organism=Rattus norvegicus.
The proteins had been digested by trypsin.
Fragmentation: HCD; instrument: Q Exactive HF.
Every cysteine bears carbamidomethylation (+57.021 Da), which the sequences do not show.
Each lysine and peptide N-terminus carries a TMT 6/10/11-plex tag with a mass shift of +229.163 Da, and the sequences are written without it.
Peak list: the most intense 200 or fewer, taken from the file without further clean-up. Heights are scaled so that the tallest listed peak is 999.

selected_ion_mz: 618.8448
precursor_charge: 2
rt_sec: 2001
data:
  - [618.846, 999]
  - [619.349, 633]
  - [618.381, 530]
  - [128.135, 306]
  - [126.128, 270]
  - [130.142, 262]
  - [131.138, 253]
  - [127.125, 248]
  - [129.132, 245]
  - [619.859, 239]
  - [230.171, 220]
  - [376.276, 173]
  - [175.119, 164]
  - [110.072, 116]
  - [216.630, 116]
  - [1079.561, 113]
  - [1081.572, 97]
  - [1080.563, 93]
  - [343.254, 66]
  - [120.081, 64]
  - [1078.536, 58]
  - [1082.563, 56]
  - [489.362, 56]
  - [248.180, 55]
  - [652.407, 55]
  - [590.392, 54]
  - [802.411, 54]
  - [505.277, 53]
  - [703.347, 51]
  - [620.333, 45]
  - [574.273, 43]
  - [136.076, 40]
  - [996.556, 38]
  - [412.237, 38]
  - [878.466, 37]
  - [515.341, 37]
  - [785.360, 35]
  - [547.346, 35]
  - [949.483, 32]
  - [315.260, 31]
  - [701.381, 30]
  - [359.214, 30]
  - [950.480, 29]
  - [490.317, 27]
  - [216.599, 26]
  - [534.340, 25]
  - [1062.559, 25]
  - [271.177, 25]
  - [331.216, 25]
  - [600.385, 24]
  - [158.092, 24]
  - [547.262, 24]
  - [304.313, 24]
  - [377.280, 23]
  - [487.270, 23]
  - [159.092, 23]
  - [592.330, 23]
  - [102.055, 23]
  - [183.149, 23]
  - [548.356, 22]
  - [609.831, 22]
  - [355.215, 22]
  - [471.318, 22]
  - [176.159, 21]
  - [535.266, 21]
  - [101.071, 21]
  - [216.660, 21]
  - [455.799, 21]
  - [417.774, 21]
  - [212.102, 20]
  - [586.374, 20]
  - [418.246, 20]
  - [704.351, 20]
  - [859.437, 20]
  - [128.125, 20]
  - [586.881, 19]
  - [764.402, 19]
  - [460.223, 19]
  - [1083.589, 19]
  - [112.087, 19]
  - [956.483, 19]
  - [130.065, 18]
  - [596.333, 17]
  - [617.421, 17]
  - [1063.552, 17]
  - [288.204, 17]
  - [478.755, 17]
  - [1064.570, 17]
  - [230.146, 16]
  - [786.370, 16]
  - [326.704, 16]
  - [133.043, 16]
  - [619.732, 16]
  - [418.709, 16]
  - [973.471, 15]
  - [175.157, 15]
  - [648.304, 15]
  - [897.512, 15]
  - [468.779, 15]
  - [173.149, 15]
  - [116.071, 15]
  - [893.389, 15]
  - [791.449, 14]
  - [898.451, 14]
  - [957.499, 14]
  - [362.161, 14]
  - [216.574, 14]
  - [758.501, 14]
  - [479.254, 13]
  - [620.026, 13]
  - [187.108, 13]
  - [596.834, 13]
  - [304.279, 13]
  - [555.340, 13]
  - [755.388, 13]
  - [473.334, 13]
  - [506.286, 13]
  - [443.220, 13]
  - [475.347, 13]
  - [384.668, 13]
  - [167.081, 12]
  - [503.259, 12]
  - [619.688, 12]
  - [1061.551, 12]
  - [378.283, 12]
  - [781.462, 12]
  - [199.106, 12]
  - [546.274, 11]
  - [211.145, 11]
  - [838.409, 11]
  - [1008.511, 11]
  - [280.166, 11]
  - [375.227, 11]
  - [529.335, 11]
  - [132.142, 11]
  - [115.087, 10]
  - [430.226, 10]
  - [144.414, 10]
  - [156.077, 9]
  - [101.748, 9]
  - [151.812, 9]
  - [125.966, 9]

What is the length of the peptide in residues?
9 residues long.

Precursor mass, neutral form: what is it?
Take the m/z, subtract 1.00728, multiply what remains by 2, and you get 1235.675 Da.

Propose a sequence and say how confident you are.
ESGAEVFLR (99%)

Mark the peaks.
102.055 is immonium E; 112.087 is immonium R-NH3; 120.081 is immonium F; 126.128 is reporter ion; 127.125 is reporter ion; 128.125 is reporter ion; 128.135 is reporter ion; 129.132 is reporter ion; 130.142 is reporter ion; 131.138 is reporter ion; 132.142 is reporter ion+i; 158.092 is y1-NH3; 175.119 is y1; 230.171 is whole tag; 271.177 is y2-NH3; 288.204 is y2; 331.216 is a1; 359.214 is b1; 418.246 is a2; 503.259 is b3; 534.340 is y4; 609.831 is parent-H2O^2; 618.846 is parent^2; 619.349 is parent^2+i; 703.347 is b5; 704.351 is b5+i; 791.449 is y7; 802.411 is b6; 878.466 is y8; 949.483 is b7; 950.480 is b7+i; 1062.559 is b8

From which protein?
Renalase (Rnls, Q5U2W9), residues 121 to 129.

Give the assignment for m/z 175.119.
Peak at m/z 175.119, assigned y1: the last residue (R), charge 1+.